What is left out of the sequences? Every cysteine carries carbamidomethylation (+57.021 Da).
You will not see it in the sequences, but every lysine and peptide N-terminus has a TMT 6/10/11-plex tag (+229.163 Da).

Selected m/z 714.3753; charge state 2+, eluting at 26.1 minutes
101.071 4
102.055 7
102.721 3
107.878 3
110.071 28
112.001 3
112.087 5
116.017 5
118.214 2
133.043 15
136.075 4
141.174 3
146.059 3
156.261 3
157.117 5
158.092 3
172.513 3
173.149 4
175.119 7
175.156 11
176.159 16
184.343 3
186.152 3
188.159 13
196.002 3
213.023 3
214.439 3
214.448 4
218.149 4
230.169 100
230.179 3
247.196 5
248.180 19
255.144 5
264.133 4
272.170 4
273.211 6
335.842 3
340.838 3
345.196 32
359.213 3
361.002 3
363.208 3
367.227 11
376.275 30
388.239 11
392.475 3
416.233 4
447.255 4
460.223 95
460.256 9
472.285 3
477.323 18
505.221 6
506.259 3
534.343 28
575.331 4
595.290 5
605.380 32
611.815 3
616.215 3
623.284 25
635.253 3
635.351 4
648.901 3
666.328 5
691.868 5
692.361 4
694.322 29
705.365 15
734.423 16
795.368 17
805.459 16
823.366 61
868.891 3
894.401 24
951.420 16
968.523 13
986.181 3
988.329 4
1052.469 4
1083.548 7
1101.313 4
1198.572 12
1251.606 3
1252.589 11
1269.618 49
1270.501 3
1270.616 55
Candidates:
* DDYAEAGTK: 99%
Modified residues: only the fixed ones
Mass error: +1.0 ppm
Explained intensity: 57%
Bond coverage: 8 of 8
Protein's organism: Homo sapiens
Order not fixed by the main ion series: none
Explained peaks: y1 at 376.275; y2 at 477.323; y3 at 534.343; y4 at 605.380; y5 at 734.423; y6 at 805.459; y7 at 968.523; y8 at 1083.548; b1 at 345.196; b2 at 460.223; b3 at 623.284; b4 at 694.322; b5 at 823.366; b6 at 894.401; b7 at 951.420; b8 at 1052.469; a3 at 595.290; a4 at 666.328; a5 at 795.368; precursor-H2O²⁺ at 705.365; imm. E at 102.055; imm. Y at 136.075; whole tag at 230.169

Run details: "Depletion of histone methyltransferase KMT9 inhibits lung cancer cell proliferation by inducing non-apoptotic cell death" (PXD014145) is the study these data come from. The sample is from Homo sapiens. Recorded for this sample: strain: A549; material: cells; time: 3 days after transfection; medium: DMEM with 10% fetal calf serum; mixed conditions: siControl and siKMT9alpha knock-down, 4 replicates each. The protease used was trypsin. Measured on Q Exactive (HCD).